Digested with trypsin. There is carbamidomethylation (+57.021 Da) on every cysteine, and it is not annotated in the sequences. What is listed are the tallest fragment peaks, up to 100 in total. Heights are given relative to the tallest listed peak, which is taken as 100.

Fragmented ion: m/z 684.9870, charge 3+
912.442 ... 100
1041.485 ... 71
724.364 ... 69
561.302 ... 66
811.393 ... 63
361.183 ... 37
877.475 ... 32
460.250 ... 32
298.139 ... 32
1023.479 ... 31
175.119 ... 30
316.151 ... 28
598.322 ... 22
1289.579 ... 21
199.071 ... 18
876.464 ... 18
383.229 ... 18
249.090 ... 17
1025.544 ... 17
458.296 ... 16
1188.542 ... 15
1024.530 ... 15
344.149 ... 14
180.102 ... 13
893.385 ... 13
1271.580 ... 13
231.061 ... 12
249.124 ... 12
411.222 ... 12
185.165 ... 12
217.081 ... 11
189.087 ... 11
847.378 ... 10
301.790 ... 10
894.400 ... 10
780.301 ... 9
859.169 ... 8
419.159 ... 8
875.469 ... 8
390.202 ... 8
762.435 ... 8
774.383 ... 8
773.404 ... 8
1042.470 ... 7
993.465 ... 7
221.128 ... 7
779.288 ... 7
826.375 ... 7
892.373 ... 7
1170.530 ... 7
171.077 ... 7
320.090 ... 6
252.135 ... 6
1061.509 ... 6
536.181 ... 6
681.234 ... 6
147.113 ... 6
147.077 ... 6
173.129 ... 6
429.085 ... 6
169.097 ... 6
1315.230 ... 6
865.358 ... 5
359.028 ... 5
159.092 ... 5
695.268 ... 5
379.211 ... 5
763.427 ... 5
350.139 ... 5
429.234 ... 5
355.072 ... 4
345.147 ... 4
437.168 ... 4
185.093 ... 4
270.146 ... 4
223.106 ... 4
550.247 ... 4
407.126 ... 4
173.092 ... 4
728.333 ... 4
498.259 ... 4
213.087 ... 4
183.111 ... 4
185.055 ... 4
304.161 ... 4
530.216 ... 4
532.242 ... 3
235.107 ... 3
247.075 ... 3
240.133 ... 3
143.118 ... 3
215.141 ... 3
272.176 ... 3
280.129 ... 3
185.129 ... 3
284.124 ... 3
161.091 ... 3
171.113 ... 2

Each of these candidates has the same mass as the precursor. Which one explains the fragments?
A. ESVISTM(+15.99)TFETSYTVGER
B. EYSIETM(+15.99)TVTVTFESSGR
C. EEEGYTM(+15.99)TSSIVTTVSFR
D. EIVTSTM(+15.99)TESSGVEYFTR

A fits best. A count of matched b and y ions gives 13 for A, 1 for B, 1 for C and 1 for D.

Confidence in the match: very high
What each peak is:
ion	m/z
y8	912.442
y9	1041.485
y6	724.364
y5	561.302
y7	811.393
y3	361.183
y4	460.250
b3-H2O	298.139
y9-H2O	1023.479
y1	175.119
b3	316.151
b2-H2O	199.071
int(TM(+15.99))	249.090
y10	1188.542
y11-H2O	1271.580
int(TF)	249.124
b4-H2O	411.222
b2	217.081
a2	189.087
b8-H2O	847.378
int(TF-CO)	221.128
y10-H2O	1170.530
int(TM(+15.99)T)	350.139
b4	429.234
int(STM(+15.99)T)	437.168
b5-H2O	498.259
y2	304.161